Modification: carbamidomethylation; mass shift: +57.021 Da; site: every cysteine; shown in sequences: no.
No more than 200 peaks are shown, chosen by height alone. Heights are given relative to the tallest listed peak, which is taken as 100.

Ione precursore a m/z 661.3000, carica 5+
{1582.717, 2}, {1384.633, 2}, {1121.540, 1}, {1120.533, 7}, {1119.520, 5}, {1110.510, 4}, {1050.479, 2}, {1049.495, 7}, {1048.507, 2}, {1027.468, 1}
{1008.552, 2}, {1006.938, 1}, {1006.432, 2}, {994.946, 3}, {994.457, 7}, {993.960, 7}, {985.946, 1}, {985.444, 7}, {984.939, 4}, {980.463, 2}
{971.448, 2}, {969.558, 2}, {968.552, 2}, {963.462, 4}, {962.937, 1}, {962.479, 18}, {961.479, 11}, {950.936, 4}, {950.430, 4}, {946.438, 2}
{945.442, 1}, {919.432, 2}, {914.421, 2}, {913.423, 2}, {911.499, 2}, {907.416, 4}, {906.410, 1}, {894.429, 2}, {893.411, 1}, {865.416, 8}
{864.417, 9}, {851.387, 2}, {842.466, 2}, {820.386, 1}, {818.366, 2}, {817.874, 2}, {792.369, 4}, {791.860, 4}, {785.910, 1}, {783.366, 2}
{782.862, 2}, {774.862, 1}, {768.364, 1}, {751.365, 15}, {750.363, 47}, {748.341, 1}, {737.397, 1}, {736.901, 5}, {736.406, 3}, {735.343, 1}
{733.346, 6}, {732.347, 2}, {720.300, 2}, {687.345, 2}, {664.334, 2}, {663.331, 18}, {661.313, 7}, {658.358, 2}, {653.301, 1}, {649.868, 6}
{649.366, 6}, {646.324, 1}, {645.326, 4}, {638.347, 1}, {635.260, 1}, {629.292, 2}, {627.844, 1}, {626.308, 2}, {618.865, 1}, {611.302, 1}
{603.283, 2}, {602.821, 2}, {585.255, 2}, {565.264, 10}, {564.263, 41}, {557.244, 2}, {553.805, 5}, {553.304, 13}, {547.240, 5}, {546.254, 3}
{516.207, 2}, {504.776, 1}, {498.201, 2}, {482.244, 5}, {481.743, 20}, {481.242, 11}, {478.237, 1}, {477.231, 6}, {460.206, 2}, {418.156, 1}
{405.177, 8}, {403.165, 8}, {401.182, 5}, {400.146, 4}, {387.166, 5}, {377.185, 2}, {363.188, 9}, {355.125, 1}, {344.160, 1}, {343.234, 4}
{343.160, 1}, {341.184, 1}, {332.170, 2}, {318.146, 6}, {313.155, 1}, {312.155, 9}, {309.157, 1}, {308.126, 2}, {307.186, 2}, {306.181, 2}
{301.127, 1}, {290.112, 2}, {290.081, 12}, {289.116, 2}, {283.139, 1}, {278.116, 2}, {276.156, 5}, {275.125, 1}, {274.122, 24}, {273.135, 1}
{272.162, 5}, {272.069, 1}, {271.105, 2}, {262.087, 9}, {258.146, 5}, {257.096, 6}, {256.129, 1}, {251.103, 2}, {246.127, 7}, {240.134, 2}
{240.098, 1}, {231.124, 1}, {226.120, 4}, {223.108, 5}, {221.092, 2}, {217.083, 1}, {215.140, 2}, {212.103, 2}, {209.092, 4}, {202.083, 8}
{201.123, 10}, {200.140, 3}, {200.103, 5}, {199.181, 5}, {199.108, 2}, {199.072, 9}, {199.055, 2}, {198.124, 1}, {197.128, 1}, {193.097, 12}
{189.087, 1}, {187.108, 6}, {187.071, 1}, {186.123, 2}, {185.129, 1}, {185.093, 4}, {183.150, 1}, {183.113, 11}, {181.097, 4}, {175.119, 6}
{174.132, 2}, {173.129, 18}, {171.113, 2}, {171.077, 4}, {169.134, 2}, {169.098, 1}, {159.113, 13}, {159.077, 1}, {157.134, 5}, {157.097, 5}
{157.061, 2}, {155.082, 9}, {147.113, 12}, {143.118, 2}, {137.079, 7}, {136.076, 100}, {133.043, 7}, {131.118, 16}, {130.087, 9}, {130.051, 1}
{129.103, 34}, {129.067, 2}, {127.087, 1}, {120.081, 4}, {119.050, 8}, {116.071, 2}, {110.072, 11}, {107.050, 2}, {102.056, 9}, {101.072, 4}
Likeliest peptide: ICEPGYSPTYKQDKHYGYNSYSVSNSEK as its M+1 isotope
Estimated probability: 75%
Runners-up: ICEPGYSPTYKQ[Deamidated]DKHYGYNSYSVSNSEK, probability 5%; ICEPGYSPTYKQDKHYGYN[Deamidated]SYSVSNSEK, probability 5%
Protein match: Cathepsin B (CTSB, P07858); Measured neutral mass: 3301.464 Da (M+1 peak)
Peak labels for the leading candidate:
147.113,y1
276.156,y2
363.188,y3
477.231,y4
564.263,y5
663.331,y6
332.170,y6(2+)
750.363,y7
913.423,y8
274.122,b2
403.165,b3
557.244,b5
720.300,b6
851.387,b21(3+)
129.103,y1-H2O
130.087,y1-NH3
258.146,y2-H2O
460.206,y4-NH3
546.254,y5-H2O
547.240,y5-NH3
645.326,y6-H2O
732.347,y7-H2O
246.127,a2
127.087,PG-CO internal
155.082,PG internal
157.097,SP-CO internal
159.113,SV-CO internal
169.098,SV-H2O internal
171.113,PT-CO internal
181.097,PT-H2O internal
185.093,SP internal
187.108,SV internal
189.087,SE-CO internal
193.097,GY-CO internal
199.072,SE-H2O internal
199.108,PT internal
202.083,NS internal
217.083,SE internal
221.092,GY internal
223.108,YS-CO internal
251.103,YS internal
262.087,CE-CO internal
271.105,SNS-H2O internal
272.069,CE-H2O internal
273.135,HY-CO internal
278.116,YN internal
289.116,SNS internal
290.081,CE internal
290.112,GYS-H2O internal
301.127,HY internal
308.126,GYS internal
318.146,PGY internal
405.177,PGYS internal
418.156,SNSE internal
498.201,YGYN internal
101.072,Imm-Q
102.056,Imm-E
110.072,Imm-H
133.043,Imm-C(cam)
136.076,Imm-Y
137.079,Imm-Y iso1
275.125,b2 iso1
478.237,y4 iso1
565.264,y5 iso1
646.324,y6-H2O iso1
664.334,y6 iso1
733.346,y7-H2O iso1
751.365,y7 iso1
914.421,y8 iso1

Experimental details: Species of origin: Homo sapiens. Conditions of this sample: material: peripheral blood mononuclear cells; treatment: inflammatory stimulation; extract: cytoplasmic protein fraction; method: Q Exactive, shotgun LC-MS/MS. Proteins were proteolysed with trypsin. Fragmentation: HCD.